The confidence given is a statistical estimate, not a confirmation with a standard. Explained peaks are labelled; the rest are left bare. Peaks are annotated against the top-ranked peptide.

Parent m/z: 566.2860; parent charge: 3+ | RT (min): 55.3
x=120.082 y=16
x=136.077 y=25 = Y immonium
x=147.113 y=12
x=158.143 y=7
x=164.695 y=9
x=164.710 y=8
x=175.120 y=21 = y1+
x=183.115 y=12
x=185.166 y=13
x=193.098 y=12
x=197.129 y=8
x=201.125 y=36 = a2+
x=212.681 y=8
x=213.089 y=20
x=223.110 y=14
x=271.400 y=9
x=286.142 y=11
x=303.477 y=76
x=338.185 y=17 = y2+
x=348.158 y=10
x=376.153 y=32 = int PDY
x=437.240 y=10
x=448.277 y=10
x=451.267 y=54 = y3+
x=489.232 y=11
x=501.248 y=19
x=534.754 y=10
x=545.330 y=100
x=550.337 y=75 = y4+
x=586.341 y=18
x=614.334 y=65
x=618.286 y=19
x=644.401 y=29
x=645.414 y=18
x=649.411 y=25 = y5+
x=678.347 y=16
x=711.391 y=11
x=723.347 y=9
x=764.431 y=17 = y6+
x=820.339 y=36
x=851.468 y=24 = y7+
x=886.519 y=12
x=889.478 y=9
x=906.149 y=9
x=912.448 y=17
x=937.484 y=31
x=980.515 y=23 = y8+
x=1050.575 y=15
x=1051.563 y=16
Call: EVPDYIESDVVIYR, 0.99
Modifications: none | Elemental formula: C77H117N17O26 | Precursor mass error: +0.4 ppm | Share of listed intensity explained: 32% | Bond coverage: 8 of 13 | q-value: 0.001 | Protein: Bifocal, isoform F (bif, M9PHA0) | Position in protein: 913-926 | Species: Drosophila melanogaster | Residues whose order the peaks leave open: E1-I6
Looks chimeric with: SYLHLPPEIVPSTLK, 3+, precursor 565.32. Ions: y1+ = 147.113, y4+ = 448.277, b4+ = 501.248, y5+ = 545.330, b5+ = 614.334, y6+ = 644.401, b6+ = 711.391, b8+ = 937.484, b9+ = 1050.575

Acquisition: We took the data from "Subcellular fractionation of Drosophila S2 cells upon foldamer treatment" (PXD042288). Taxonomy: Drosophila melanogaster. The sample: material: cultured cells; medium: Schneider's Drosophila medium; time: 48 h. The protease used was trypsin. Fragmentation by HCD; spectra measured on Q Exactive HF.